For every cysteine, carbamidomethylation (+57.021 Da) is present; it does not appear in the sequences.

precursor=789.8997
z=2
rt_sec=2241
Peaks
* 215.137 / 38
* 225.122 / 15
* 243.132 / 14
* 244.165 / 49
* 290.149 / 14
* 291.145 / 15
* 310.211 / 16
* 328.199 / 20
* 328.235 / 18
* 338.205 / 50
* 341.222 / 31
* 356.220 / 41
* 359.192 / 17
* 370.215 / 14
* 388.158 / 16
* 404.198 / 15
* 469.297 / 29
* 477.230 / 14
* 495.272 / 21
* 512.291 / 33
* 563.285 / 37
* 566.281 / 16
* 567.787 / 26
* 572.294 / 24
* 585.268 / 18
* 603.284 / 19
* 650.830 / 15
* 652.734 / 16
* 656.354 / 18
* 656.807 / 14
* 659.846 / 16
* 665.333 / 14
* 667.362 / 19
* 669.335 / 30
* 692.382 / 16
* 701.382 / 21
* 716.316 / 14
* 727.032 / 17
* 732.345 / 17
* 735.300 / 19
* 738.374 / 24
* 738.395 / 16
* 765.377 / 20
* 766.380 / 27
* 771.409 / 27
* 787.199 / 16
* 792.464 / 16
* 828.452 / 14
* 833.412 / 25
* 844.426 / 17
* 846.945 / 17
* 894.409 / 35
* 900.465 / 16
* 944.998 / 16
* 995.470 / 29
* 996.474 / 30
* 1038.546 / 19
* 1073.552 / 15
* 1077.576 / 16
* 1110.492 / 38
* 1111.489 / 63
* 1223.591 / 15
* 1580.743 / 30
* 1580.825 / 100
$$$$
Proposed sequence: EIILDTETTGFDPK
Assignment confidence: confident
Modified residues: none
Elemental formula: C70H111N15O26
Theoretical neutral mass: 1577.7825 Da
Explained intensity: 34%
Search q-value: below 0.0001
Protein: DNA polymerase III subunit epsilon (dnaQ, A0A0H3C3K6)
Organism: Caulobacter vibrioides
Order not fixed by the main ion series: E1-I2, P13-K14
Assignments:
a2	215.137
b2-18	225.122
b2	243.132
y2	244.165
b3-18	338.205
b3	356.220
y3	359.192
b4	469.297
y5	563.285
y11-18(2+)	603.284
b6-18	667.362
y7	765.377
y8	894.409
y9	995.470
y9 M+1	996.474
b10	1073.552
y10	1110.492
y11	1223.591

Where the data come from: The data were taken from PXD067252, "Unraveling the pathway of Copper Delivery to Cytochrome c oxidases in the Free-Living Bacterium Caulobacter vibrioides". Taxon: Caulobacter vibrioides NA1000. Sample details: strain: NA1000; material: whole cells. The enzyme used for digestion was trypsin. Instrument | timsTOF Pro.